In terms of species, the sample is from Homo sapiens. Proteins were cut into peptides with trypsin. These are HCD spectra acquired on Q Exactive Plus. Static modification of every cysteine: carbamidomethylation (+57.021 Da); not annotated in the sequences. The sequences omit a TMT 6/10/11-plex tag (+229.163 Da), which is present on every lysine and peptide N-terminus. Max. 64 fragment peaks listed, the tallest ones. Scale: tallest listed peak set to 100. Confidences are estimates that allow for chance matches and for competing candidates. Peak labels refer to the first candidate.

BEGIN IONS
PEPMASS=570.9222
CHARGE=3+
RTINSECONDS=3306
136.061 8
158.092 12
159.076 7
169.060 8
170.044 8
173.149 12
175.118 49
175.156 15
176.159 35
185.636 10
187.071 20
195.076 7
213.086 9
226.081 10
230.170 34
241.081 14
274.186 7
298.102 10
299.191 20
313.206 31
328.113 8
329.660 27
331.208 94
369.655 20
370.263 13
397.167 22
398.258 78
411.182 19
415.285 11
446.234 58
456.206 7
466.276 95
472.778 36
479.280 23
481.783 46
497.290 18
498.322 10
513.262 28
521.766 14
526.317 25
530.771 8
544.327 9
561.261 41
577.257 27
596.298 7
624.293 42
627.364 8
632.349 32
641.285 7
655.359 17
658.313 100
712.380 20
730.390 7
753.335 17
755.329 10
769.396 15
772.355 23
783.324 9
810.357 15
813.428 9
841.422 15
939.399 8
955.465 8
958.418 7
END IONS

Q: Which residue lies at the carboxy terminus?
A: Arginine, written R.

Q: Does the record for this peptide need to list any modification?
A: Yes, the peptide has phosphorylation on S1.

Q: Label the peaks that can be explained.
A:
158.092,y1-17
159.076,EG-28 internal
169.060,EG-18 internal
175.118,y1
187.071,EG internal
213.086,PD internal
230.170,cleaved tag
274.186,y2
328.113,PDD internal
329.660,y6(2+)
331.208,y3
397.167,b1
398.258,b2-98
446.234,y4
526.317,b3-98
561.261,y5
596.298,a3
624.293,b3
641.285,y6-17
655.359,b4-98
658.313,y6
712.380,b5-98
753.335,b4
755.329,y7-17
772.355,y7
810.357,b5
841.422,b6-98
939.399,b6
955.465,b7-98
958.418,y9

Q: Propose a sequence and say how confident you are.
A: S(ph)VQEGENPDDGVR [confident]